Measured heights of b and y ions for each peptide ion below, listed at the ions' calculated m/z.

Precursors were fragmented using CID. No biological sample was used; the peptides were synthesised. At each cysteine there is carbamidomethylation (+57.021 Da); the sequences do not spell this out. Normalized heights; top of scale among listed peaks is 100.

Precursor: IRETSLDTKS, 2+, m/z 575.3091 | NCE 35
234.14	4	y(2)
270.19	1	b(2)
335.19	31	y(3)
450.22	3	y(4)
458.74	3	b(8)^2
500.28	6	b(4)
518.77	1	y(9)^2
522.79	35	b(9)^2
587.31	2	b(5)
650.34	1	y(6)
700.40	16	b(6)
815.43	100	b(7)
880.43	1	y(8)
916.47	48	b(8)
1044.57	1	b(9)

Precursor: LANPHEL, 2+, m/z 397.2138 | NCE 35
185.13	50	b(2)
261.14	1	y(2)
267.15	11	b(5)^2
299.17	17	b(3)
305.15	11	y(5)^2
331.67	6	b(6)^2
340.67	4	y(6)^2
495.26	40	y(4)
533.28	3	b(5)
609.30	100	y(5)
662.33	2	b(6)
680.34	18	y(6)

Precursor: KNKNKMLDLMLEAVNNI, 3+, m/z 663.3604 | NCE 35
246.14	5	y(2)
360.19	8	y(3)
429.25	3	b(7)^2
459.26	3	y(4)
486.77	7	b(8)^2
530.29	3	y(5)
543.31	7	b(9)^2
608.83	15	b(10)^2
613.38	3	b(5)
729.89	28	b(12)^2
765.41	36	b(13)^2
772.42	3	y(7)
814.95	100	b(14)^2
857.50	3	b(7)
871.97	75	b(15)^2
873.47	28	y(15)^2
928.99	98	b(16)^2
930.49	15	y(16)^2

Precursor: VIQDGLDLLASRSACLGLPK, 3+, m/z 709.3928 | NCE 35
213.16	3	b(2)
244.17	2	y(2)
341.22	2	b(3)
456.25	2	b(4)
501.28	1	y(9)^2
544.80	3	y(10)^2
580.32	5	y(11)^2
626.35	2	b(6)
636.86	4	y(12)^2
687.39	3	y(6)
693.40	3	y(13)^2
750.91	9	y(14)^2
807.46	4	y(15)^2
835.97	14	y(16)^2
845.45	2	y(8)
893.48	37	y(17)^2
957.51	100	y(18)^2
990.53	1	b(19)^2
1014.05	4	y(19)^2

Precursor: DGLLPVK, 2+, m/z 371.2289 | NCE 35
147.11	13	y(1)
173.06	11	b(2)
228.66	2	y(4)^2
246.18	2	y(2)
285.20	6	y(5)^2
286.14	51	b(3)
313.72	13	y(6)^2
343.23	80	y(3)
399.22	24	b(4)
456.32	100	y(4)
496.28	1	b(5)
569.40	25	y(5)
595.34	10	b(6)
626.42	1	y(6)

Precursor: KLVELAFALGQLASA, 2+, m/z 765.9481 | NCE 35
248.12	2	y(3)
341.25	5	b(3)
361.21	7	y(4)
470.30	9	b(4)
489.27	4	y(5)
493.31	2	b(9)^2
546.29	31	y(6)
583.38	27	b(5)
585.85	20	b(11)^2
642.39	45	b(12)^2
654.42	50	b(6)
659.37	33	y(7)
677.91	52	b(13)^2
721.42	40	b(14)^2
730.41	46	y(8)
801.49	56	b(7)
872.52	53	b(8)
877.48	39	y(9)
948.51	19	y(10)
985.61	100	b(9)
1042.63	11	b(10)
1061.60	8	y(11)
1170.69	27	b(11)
1190.64	11	y(12)
1283.77	21	b(12)
1289.71	2	y(13)
1354.81	10	b(13)

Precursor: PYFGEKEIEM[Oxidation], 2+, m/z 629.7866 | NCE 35
261.12	30	b(2)
295.10	7	y(2)
408.19	19	b(3)
465.21	3	b(4)
482.74	1	b(8)^2
499.73	5	y(8)^2
537.22	3	y(4)
547.26	8	b(9)^2
581.26	3	y(9)^2
594.26	12	b(5)
665.32	13	y(5)
722.35	5	b(6)
794.36	7	y(6)
851.38	58	y(7)
964.48	38	b(8)
998.45	100	y(8)
1093.52	32	b(9)
1161.51	9	y(9)

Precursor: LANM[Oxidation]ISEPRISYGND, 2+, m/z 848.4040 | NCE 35
299.17	1	b(3)
305.11	2	y(3)
446.21	8	b(4)
468.17	6	y(4)
555.20	7	y(5)
559.29	11	b(5)
646.32	7	b(6)
668.29	5	y(6)
696.35	8	b(12)^2
699.32	1	y(12)^2
724.86	5	b(13)^2
756.34	22	y(13)^2
775.37	24	b(7)
781.89	34	b(14)^2
791.86	4	y(14)^2
824.39	3	y(7)
921.44	100	y(8)
1028.52	6	b(9)
1050.49	21	y(9)
1137.52	55	y(10)
1141.60	15	b(10)
1228.64	14	b(11)
1250.60	11	y(11)
1391.70	8	b(12)
1397.64	2	y(12)
1448.72	2	b(13)

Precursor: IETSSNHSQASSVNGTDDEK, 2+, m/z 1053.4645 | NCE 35
391.18	20	y(3)
431.21	2	b(4)
506.21	18	y(4)
518.25	2	b(5)
607.26	7	y(5)
625.78	2	y(12)^2
632.29	5	b(6)
664.28	24	y(6)
664.81	5	b(13)^2
737.82	9	y(14)^2
750.34	4	b(15)^2
769.35	42	b(7)
778.32	89	y(7)
794.85	15	y(15)^2
838.36	5	y(16)^2
856.38	16	b(8)
858.38	18	b(17)^2
877.39	45	y(8)
881.88	20	y(17)^2
915.89	15	b(18)^2
932.40	100	y(18)^2
964.42	45	y(9)
980.41	11	b(19)^2
984.44	27	b(9)
996.92	15	y(19)^2
1055.48	2	b(10)
1122.49	47	y(11)
1142.51	22	b(11)
1229.54	7	b(12)
1250.55	7	y(12)
1328.61	42	b(13)
1337.58	55	y(13)
1442.65	20	b(14)
1474.64	24	y(14)
1499.67	7	b(15)
1588.68	5	y(15)
1600.72	9	b(16)
1675.72	4	y(16)
1715.75	24	b(17)
1830.77	44	b(18)
1863.80	4	y(18)
1959.82	2	b(19)

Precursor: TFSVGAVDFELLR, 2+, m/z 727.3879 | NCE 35
249.12	9	b(2)
288.20	6	y(2)
336.16	5	b(3)
396.72	2	y(6)^2
401.29	7	y(3)
435.22	3	b(4)
446.25	1	y(7)^2
492.25	2	b(5)
510.28	3	y(9)^2
530.33	9	y(4)
559.81	3	y(10)^2
563.28	8	b(6)
603.33	24	y(11)^2
662.35	9	b(7)
677.40	18	y(5)
777.38	6	b(8)
792.43	60	y(6)
891.49	60	y(7)
924.45	2	b(9)
962.53	24	y(8)
1019.55	100	y(9)
1053.49	3	b(10)
1118.62	16	y(10)
1166.57	4	b(11)
1205.65	35	y(11)
1279.66	3	b(12)

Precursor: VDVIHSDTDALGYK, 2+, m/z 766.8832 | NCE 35
310.18	3	y(2)
314.17	14	b(3)
367.20	10	y(3)
427.26	3	b(4)
480.28	5	y(4)
551.32	26	y(5)
553.76	80	y(10)^2
564.31	25	b(5)
610.30	26	y(11)^2
651.35	18	b(6)
659.84	41	y(12)^2
666.35	3	y(6)
693.83	5	b(13)^2
717.35	12	y(13)^2
867.42	2	b(8)
882.42	24	y(8)
969.45	100	y(9)
982.45	18	b(9)
1053.48	7	b(10)
1106.51	83	y(10)
1166.57	12	b(11)
1219.60	7	y(11)
1223.59	8	b(12)
1386.65	6	b(13)

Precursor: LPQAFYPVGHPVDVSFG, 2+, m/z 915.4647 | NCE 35
410.24	5	b(4)
524.24	1	y(5)
555.78	2	y(11)^2
557.31	9	b(5)
623.30	1	y(6)
653.85	4	b(12)^2
711.36	16	b(13)^2
720.37	51	b(6)
760.90	31	b(14)^2
804.41	18	b(15)^2
810.40	1	y(15)^2
817.42	1	b(7)
857.42	4	y(8)
858.92	24	y(16)^2
877.95	9	b(16)^2
973.51	3	b(9)
1013.51	3	y(10)
1110.57	100	b(10)
1273.62	34	y(12)
1306.69	7	b(12)
1420.69	12	y(13)
1421.72	11	b(13)
1491.73	8	y(14)
1520.79	4	b(14)
1607.82	1	b(15)
1619.79	2	y(15)